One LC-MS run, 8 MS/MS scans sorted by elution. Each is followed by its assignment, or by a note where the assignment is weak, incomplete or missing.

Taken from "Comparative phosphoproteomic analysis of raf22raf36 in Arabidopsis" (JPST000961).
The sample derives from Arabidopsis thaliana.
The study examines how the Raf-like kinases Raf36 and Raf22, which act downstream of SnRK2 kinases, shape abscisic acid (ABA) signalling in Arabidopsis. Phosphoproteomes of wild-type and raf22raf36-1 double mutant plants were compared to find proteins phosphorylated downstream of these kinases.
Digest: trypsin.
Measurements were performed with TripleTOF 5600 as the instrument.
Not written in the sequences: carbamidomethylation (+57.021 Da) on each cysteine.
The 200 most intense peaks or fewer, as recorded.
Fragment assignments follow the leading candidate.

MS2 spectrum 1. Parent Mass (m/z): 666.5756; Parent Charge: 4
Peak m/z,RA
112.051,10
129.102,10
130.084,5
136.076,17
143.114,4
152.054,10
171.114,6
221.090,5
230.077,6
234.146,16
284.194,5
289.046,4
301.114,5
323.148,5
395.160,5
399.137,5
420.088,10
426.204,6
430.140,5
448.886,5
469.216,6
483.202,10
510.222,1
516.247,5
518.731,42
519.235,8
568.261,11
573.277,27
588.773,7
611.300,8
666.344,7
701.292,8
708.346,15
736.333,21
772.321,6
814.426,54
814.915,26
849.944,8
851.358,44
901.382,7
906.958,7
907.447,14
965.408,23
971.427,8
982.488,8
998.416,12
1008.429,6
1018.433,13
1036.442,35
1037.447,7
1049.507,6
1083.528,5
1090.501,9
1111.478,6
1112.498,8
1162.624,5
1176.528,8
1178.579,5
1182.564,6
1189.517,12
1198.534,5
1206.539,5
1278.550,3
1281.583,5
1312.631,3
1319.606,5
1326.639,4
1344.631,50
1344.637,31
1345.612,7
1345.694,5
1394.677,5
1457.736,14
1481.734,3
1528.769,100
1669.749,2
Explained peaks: y15 at 1528.769, y16(2+) at 814.426, b9 at 851.358, b11(2+) at 518.731, b11 at 1036.442, y13 at 1344.637, b7 at 573.277, b10 at 965.408, b8 at 736.333, imm. Y at 136.076, y2 at 234.146, a8 at 708.346, y14 at 1457.736, b11-H2O at 1018.433, b13-NH3 at 1189.517, b12(2+) at 568.261, y1-H2O at 129.102, b10(2+) at 483.202, b11(2+) iso1 at 519.235, y17(2+) at 849.944, y11 at 1176.528, b11 iso1 at 1037.447, y11(2+) at 588.773, y18(2+) at 906.958, int(AV) at 171.114, int(DN) at 230.077, y1-NH3 at 130.084, int(VAL) at 284.194, b6 at 516.247, int(GY) at 221.090, int(DNA) at 301.114, y13(3+) at 448.886, b13 at 1206.539, y13-H2O at 1326.639, b11-NH3(2+) at 510.222
Top candidate: GRGGSTGYDNAVALPAGGRGDEEELSK 90%
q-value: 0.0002

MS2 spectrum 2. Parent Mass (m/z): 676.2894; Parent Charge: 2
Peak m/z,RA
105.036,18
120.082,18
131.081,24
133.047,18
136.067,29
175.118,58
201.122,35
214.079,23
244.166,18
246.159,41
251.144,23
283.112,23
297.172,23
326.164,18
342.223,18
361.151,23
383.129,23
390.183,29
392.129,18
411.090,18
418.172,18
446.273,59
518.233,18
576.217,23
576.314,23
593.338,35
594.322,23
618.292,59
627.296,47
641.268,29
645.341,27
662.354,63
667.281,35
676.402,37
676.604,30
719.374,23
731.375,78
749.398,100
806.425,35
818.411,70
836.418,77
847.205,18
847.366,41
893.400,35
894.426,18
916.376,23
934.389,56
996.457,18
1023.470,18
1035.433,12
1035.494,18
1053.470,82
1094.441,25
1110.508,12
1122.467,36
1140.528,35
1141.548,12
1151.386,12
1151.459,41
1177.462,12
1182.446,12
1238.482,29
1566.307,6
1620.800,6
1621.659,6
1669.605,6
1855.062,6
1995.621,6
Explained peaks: y7-H3PO4 at 749.398, y10-H3PO4 at 1053.470, y8-H3PO4 at 836.418, y6-H3PO4 at 662.354, y4 at 446.273, y1 at 175.118, y8 at 934.389, parent-H3PO4(2+) at 627.296, y10 at 1151.459, y2 at 246.159, y7 at 847.366, parent-H2O(2+) at 667.281, b2 at 201.122, y5 at 593.338, y11-H3PO4 at 1140.528, y11 at 1238.482, y9 at 1094.441, y5-NH3 at 576.314, y8-H2O at 916.376, imm. F at 120.082, b4 at 418.172, y9-H3PO4 at 996.457, b11 at 1177.462
Top candidate: LSGCSSS(+79.97)FSLAR 95%

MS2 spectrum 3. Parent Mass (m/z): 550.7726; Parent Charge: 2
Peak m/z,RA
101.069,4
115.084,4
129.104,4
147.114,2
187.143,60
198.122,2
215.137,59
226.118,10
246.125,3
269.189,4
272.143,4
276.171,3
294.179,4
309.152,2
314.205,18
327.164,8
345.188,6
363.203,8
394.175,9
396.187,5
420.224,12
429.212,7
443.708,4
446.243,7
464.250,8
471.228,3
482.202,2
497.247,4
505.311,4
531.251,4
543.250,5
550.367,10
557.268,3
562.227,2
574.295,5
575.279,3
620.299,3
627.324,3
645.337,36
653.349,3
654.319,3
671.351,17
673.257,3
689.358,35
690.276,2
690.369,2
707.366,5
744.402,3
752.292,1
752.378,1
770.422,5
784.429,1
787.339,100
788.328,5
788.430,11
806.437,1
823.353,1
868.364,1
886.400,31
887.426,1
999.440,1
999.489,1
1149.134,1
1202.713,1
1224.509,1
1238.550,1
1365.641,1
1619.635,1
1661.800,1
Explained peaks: y6 at 787.339, a2 at 187.143, b2 at 215.137, y6-H3PO4 at 689.358, y7 at 886.400, b3 at 314.205, y7-H3PO4 at 788.430, int(PQ) at 226.118, y6(2+) at 394.175, int(PQT) at 327.164, y3-H3PO4 at 363.203, y4-H3PO4 at 464.250, y6-H3PO4(2+) at 345.188, y2 at 294.179, y7(2+) at 443.708, y2-H2O at 276.171, y5-NH3 at 673.257, y1 at 147.114, int(PQT-H2O) at 309.152, y4 at 562.227, int(PQ-CO) at 198.122, y5 at 690.276, y8 at 999.489
Top candidate: TLVPQTS(+79.97)FK 90%; else TLVPQT(+79.97)SFK 5%
Too few site-determining ions to place the modification firmly.

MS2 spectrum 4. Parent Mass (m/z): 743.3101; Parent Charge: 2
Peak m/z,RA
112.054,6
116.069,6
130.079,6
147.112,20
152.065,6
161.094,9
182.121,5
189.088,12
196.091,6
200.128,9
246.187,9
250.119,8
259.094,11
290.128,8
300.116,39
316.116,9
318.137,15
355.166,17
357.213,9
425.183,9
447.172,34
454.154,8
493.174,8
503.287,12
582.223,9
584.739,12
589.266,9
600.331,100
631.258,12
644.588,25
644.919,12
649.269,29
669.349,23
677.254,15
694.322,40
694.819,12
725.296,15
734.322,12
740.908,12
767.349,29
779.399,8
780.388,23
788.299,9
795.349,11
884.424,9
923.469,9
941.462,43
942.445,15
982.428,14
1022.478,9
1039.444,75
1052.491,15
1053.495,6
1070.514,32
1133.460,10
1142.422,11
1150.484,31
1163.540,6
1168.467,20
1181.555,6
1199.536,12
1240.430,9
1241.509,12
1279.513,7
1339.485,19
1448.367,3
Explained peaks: y5 at 600.331, y9 at 1039.444, y9-H3PO4 at 941.462, parent-H3PO4(2+) at 694.322, b3-H2O at 300.116, b4 at 447.172, y10-H3PO4 at 1070.514, y10-H2O at 1150.484, y11(2+) at 649.269, y6-H3PO4 at 669.349, y10 at 1168.467, y1 at 147.112, b12 at 1339.485, y8 at 982.428, b2 at 189.088, y10(2+) at 584.739, parent-H3PO4(2+) iso1 at 694.819, y11-H3PO4 at 1199.536, y4 at 503.287, b12-H3PO4 at 1241.509, a2 at 161.094, y3-NH3 at 357.213, b8-H3PO4 at 788.299, b11 at 1240.430, a3 at 290.128, y11-H2O at 1279.513
Top candidate: TSEEGSQS(+79.97)PEQVK 95%

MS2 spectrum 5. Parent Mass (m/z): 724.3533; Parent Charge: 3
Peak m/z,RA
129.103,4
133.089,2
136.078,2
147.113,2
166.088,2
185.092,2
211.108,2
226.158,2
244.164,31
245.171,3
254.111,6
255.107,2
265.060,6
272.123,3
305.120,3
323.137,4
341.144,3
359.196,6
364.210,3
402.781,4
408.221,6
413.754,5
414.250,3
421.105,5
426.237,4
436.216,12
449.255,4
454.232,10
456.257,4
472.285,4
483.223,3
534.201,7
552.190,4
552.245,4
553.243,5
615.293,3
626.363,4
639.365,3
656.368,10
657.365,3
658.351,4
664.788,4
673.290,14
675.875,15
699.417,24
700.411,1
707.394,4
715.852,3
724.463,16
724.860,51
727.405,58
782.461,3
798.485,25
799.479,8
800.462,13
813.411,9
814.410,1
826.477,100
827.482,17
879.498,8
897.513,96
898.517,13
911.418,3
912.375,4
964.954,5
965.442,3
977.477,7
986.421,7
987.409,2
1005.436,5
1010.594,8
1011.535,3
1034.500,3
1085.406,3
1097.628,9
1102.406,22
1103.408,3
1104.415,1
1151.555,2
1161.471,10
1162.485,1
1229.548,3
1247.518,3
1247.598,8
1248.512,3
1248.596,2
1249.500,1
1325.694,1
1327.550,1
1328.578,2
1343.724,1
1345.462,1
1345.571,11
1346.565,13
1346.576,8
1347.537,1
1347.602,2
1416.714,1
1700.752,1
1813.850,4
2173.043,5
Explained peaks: b8 at 826.477, b7 at 727.405, y2 at 244.164, a8 at 798.485, a7 at 699.417, b8 iso1 at 827.482, y12(2+) at 673.290, y12 iso1 at 1346.565, y12 at 1345.571, y10 at 1161.471, int(QLDP) at 454.232, b6 at 656.368, y8-H3PO4 at 813.411, y12 iso1 at 1346.576, y12-H3PO4 at 1247.598, y3 at 359.196, b4 at 456.257, y1-H2O at 129.103, y4 at 472.285, b7(2+) at 364.210, int(PSS) at 272.123, y11 at 1248.512, y12-H3PO4 iso1 at 1248.596, imm. Y at 136.078, y1 at 147.113, y8-H3PO4 iso1 at 814.410, y12-H2O at 1327.550, b14-H3PO4 at 1416.714
Top candidate: GRLELSAVPSSYS(+79.97)SGQLDPK 45%; else GRLELSAVPSSYSS(+79.97)GQLDPK 35%; else GRLELSAVPSSY(+79.97)SSGQLDPK 5%; else GRLELSAVPSS(+79.97)YSSGQLDPK 5%
Too few site-determining ions to place the modification firmly.

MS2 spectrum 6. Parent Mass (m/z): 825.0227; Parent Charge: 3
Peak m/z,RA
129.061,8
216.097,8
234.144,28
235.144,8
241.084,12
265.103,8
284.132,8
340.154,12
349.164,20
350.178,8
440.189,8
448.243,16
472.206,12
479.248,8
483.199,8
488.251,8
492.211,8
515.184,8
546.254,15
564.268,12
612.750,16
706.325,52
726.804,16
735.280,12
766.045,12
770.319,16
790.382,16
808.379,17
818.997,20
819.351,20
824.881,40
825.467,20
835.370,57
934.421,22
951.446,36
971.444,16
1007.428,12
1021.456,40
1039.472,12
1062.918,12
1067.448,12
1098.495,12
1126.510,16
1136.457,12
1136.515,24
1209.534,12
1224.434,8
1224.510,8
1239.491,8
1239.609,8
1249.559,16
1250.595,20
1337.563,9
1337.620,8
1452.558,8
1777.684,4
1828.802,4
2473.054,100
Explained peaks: parent at 2473.054, y7 at 835.370, y6 at 706.325, y9 at 1021.456, y2 at 234.144, y10 at 1136.515, y8 at 934.421, parent-NH3(3+) at 819.351, y11 at 1249.559, y4 at 448.243, b10(2+) at 612.750, b12(2+) at 726.804, b13(2+) at 770.319, b10-H3PO4 at 1126.510, y18(2+) at 1039.472, b11 at 1337.563, b11-H3PO4 at 1239.609
Top candidate: S(+79.97)EVSPERETELDSVEEEVDSK 80%; else SEVS(+79.97)PERETELDSVEEEVDSK 10%
Too few site-determining ions to place the modification firmly.

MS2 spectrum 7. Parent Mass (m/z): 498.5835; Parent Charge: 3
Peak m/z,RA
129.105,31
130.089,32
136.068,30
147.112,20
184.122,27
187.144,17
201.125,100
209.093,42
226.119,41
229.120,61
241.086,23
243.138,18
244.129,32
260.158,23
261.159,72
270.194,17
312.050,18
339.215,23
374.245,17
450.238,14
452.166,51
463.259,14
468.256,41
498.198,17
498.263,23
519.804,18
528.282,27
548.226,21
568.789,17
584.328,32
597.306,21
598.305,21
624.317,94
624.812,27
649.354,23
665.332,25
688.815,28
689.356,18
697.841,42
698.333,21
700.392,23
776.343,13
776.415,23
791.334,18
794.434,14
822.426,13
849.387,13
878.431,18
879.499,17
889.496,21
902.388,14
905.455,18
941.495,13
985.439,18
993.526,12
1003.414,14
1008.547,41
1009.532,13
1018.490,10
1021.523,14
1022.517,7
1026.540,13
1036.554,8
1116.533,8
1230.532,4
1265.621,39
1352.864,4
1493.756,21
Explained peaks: a2 at 201.125, y10-H2O(2+) at 624.317, y2 at 261.159, b2 at 229.120, y11(2+) at 697.841, y10 at 1265.621, y10-H3PO4(2+) at 584.328, y2-NH3 at 244.129, int(EEIR) at 528.282, y10-H2O(2+) iso1 at 624.812, y6 at 700.392, y1 at 147.112, y9-H3PO4(2+) at 519.804, y3 at 374.245, y9(2+) at 568.789, y8-H3PO4(2+) at 463.259, b6-H2O at 776.343, y7-H2O at 849.387
Top candidate: VEEIRS(+79.97)PQTINK 95%
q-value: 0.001

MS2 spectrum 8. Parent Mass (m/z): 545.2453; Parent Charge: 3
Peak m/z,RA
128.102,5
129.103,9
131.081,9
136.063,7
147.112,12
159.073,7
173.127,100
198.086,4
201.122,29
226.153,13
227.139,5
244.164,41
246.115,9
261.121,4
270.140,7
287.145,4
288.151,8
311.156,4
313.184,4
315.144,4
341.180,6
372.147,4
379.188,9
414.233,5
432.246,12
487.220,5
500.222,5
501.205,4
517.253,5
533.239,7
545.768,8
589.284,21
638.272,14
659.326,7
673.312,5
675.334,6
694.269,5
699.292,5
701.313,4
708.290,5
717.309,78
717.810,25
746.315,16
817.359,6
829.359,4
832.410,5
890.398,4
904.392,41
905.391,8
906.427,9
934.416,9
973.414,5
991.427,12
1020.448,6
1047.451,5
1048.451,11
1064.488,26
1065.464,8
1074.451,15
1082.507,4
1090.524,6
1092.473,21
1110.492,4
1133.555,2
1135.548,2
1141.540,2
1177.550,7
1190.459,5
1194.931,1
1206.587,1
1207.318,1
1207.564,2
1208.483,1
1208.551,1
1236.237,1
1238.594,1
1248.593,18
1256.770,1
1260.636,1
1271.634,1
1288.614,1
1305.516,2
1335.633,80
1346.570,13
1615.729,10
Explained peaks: a2 at 173.127, y13-H3PO4 at 1335.633, y13(2+) at 717.309, y2 at 244.164, b2 at 201.122, y13(2+) iso1 at 717.810, y11-H3PO4(2+) at 589.284, y12-H3PO4 at 1248.593, y11(2+) at 638.272, y12 at 1346.570, y2-H2O at 226.153, y1 at 147.112, y4 at 432.246, y1-H2O at 129.103, b3 at 288.151, y11-H3PO4 at 1177.550, b3-H2O at 270.140, b4-H2O at 341.180, y10-H3PO4 at 1090.524, parent(2+) at 817.359, y2-NH3 at 227.139, b9 at 973.414, b9(2+) at 487.220, y4-H2O at 414.233, y9-H3PO4(2+) at 517.253, y13-H2O(2+) at 708.290
Top candidate: SLSASGS(+79.97)FRNDSTPK 60%; else SLSASGSFRNDST(+79.97)PK 25%; else SLSASGSFRNDS(+79.97)TPK 10%
Too few site-determining ions to place the modification firmly.